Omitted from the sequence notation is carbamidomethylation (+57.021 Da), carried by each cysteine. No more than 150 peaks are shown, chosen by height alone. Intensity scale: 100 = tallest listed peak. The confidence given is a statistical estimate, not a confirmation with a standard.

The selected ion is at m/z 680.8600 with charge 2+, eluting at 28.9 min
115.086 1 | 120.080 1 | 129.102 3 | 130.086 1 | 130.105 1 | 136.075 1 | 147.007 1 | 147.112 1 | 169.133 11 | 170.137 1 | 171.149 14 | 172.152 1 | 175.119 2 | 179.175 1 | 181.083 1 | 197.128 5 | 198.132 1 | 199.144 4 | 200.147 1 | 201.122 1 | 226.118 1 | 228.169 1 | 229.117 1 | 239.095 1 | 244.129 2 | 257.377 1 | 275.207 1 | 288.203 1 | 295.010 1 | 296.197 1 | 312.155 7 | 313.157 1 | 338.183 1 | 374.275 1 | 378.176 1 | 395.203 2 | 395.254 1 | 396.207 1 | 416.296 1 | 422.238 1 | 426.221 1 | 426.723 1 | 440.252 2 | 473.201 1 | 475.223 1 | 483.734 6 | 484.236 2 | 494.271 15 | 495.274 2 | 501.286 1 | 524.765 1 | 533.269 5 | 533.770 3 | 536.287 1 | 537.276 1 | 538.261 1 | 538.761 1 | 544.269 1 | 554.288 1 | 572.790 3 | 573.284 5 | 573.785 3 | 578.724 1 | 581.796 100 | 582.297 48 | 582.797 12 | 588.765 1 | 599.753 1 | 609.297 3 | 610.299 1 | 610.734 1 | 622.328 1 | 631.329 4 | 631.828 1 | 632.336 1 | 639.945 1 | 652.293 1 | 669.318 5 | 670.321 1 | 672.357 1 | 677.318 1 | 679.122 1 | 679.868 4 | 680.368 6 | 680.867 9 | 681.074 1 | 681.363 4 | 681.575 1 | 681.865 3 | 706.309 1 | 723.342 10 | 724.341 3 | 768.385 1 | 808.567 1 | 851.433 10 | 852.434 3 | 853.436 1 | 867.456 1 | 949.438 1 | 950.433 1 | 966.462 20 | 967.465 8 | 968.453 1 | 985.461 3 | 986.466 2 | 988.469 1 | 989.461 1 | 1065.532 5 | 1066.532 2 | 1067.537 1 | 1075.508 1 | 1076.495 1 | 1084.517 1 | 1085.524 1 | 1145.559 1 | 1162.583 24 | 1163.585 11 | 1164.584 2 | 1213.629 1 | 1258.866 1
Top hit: VVPVDKNDVGYR
Match probability: 90%
PTMs: none | Theoretical neutral mass: 1359.7147 Da | Bond coverage: 11 of 11 | Precursor neutral mass: 1359.705 Da
Fragment annotation:
Y immonium: 136.075
internal VP-CO: 169.133
internal VP-CO isotope: 170.137
a2: 171.149
a2 isotope: 172.152
y1: 175.119
internal VP: 197.128
internal VP isotope: 198.132
b2: 199.144
b2 isotope: 200.147
internal DK: 244.129
b3: 296.197
internal PVD: 312.155
internal PVD isotope: 313.157
y2: 338.183
y3-NH3: 378.176
y3: 395.203
y3 isotope: 396.207
y7^2: 426.221
y7^2 isotope: 426.723
internal PVDK: 440.252
internal DKND: 473.201
y8-NH3^2: 475.223
y8^2: 483.734
y8^2 isotope: 484.236
y4: 494.271
y4 isotope: 495.274
y9^2: 533.269
y9^2 isotope: 533.770
y10-H2O^2: 572.790
y10-NH3^2: 573.284
y10-NH3^2 isotope: 573.785
y10^2: 581.796
y10^2 isotope: 582.297
y10^2 2nd isotope: 582.797
y5: 609.297
y5 isotope: 610.299
y11-H2O^2: 622.328
y11^2: 631.329
y11^2 isotope: 631.828
internal PVDKND: 669.318
internal PVDKND isotope: 670.321
precursor-NH3^2: 672.357
precursor^2: 680.867
precursor^2 isotope: 681.363
precursor^2 2nd isotope: 681.865
y6-NH3: 706.309
y6: 723.342
y6 isotope: 724.341
y7: 851.433
y7 isotope: 852.434
y7 2nd isotope: 853.436
b8: 867.456
y8-NH3: 949.438
y8-NH3 isotope: 950.433
y8: 966.462
y8 isotope: 967.465
y9: 1065.532
y9 isotope: 1066.532
y9 2nd isotope: 1067.537
y10-NH3: 1145.559
y10: 1162.583
y10 isotope: 1163.585
y10 2nd isotope: 1164.584

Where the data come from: Species: Homo sapiens. The fragments were produced by HCD.